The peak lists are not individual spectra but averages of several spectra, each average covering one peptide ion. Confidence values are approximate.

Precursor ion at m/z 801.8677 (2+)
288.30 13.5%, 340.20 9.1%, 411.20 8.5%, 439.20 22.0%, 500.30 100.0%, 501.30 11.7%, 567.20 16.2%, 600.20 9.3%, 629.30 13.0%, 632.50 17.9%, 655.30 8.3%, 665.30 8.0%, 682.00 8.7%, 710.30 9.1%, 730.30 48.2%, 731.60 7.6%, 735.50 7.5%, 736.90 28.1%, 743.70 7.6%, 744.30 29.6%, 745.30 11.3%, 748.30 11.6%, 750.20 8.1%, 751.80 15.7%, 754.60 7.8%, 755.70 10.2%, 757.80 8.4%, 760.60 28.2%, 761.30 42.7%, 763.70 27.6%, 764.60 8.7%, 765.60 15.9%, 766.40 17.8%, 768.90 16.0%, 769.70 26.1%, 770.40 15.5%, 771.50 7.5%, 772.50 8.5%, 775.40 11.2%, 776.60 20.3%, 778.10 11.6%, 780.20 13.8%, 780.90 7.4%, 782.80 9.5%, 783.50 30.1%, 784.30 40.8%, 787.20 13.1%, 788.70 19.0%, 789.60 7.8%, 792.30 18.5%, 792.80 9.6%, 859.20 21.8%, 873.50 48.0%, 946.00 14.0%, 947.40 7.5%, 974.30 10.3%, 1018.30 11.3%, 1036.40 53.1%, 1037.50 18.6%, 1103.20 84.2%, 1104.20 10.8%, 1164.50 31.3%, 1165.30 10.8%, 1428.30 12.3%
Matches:
* Q[Gln->pyro-Glu]EVVQYEDEPDLR (0.99)
Modifications: cyclisation to pyroglutamate on Q1
Explained intensity: 42%
Peak identities:
mz,ion
288.30,y2+
340.20,b3+
411.20,a4+
439.20,b4+
500.30,y4+
501.30,y4+ M+1
567.20,b5+
629.30,y5+
632.50,y10++
682.00,y11++
730.30,b6+
744.30,y6+
745.30,y6+ M+1
792.80,precursor-H2O++
859.20,b7+
873.50,y7+
974.30,b8+
1036.40,y8+
1037.50,y8+ M+1
1164.50,y9+
1165.30,y9+ M+1

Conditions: Source species: Rattus norvegicus. Precursor fragmentation: CID. Fragment tolerance: 0.5 m/z.